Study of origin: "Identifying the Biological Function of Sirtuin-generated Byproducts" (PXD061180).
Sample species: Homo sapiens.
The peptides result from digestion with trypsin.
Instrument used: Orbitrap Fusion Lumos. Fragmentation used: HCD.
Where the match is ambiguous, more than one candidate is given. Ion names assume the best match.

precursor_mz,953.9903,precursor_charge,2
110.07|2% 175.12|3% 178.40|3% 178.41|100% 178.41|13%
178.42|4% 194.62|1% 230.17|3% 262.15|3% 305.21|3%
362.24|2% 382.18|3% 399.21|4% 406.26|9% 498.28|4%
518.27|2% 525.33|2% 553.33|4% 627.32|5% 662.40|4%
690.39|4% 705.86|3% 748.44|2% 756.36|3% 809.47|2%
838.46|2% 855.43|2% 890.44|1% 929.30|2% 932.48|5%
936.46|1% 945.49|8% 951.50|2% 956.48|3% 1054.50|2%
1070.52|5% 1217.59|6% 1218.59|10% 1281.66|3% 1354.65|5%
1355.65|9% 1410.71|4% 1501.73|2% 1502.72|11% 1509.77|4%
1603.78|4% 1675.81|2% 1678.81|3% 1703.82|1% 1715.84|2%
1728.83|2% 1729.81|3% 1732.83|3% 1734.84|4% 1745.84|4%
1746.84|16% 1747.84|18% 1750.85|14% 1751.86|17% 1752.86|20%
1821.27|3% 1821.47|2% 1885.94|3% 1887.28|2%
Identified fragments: y1 +R = 175.12, y2 +S = 262.15, y3 +H = 399.21, y4 +V = 498.28, y5 +E = 627.32, y6 +E = 756.36, y7 +V = 855.43, y8 +T = 956.48, y9 +N = 1070.52, y10 +F = 1217.59, y11 +H = 1354.65, y12 +F = 1501.73, b1 +[TMTpro]-T = 406.26, b2 +F = 553.33, b3 +H = 690.39, b5 +FN = 951.50, y3-NH3 = 382.18, b12-NH3 = 1715.84, a2 = 525.33, a3 = 662.40, prec-NH3^2 = 945.49, imm. H = 110.07, cleaved tag = 305.21, y11 isotope = 1355.65
Candidate sequences: {"[TMTpro]-TFHFNTVEEVHSR": 0.99}
Modified residues: a TMTpro tag on the N-terminus
Calculated mass: 1905.9658 Da
Bonds covered: 12 of 12
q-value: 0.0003
Neutral mass: 1905.966 Da